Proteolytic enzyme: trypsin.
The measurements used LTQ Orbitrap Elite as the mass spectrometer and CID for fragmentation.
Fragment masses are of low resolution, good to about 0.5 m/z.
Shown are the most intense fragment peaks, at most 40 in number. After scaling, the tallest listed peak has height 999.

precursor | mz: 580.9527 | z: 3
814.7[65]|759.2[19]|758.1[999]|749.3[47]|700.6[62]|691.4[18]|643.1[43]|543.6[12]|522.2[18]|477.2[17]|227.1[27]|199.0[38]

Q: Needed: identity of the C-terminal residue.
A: Arginine [R].

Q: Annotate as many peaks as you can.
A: 477.2: y4, 691.4: y6 +DV, 643.1: y11^2, 700.6: y12^2 +D, 758.1: y13^2 +D, 227.1: b2 +LI, 199.0: a2

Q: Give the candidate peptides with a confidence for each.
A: LIDDLEDHVDVTNSR (secure)

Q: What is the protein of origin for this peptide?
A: t-SNARE coiled-coil homology domain-containing protein (LOC123102345, A0A3B6MLN0, Triticum aestivum), residues 173 to 187.

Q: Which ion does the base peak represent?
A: The signal at m/z 758.1 corresponds to y13^2, namely the last 13 residues (DDLEDHVDVTNSR), charge 2+.